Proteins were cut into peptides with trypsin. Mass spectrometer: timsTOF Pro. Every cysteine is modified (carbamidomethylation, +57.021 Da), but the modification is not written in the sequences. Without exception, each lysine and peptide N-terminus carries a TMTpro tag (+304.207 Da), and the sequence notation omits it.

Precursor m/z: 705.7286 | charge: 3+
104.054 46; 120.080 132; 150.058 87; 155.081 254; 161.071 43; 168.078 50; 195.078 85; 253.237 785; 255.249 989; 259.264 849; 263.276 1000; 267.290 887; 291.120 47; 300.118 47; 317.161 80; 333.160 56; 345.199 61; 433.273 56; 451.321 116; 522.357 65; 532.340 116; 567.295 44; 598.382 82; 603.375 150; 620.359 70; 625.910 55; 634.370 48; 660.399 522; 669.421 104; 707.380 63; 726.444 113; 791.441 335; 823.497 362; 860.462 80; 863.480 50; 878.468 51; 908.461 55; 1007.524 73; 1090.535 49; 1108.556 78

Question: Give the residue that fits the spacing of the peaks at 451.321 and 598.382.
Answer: Taking the difference yields 147.061, in agreement with phenylalanine (F), residue mass 147.068.

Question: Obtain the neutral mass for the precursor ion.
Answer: 2114.164 Da, which is the difference m/z − 1.00728 multiplied by 3.

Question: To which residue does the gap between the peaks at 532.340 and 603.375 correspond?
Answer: For a gap of 71.035, the match is alanine (A), with residue mass 71.037.

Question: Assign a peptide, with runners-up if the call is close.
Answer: QVAGMSETALPGAFK (99%)

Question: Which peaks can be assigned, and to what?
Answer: 451.321 y1; 598.382 y2; 669.421 y3; 726.444 y4; 823.497 y5; 433.273 b1; 532.340 b2; 603.375 b3; 660.399 b4; 791.441 b5; 878.468 b6; 1007.524 b7; 1108.556 b8; 860.462 b6-H2O; 1090.535 b8-H2O; 104.054 imm M; 120.080 imm F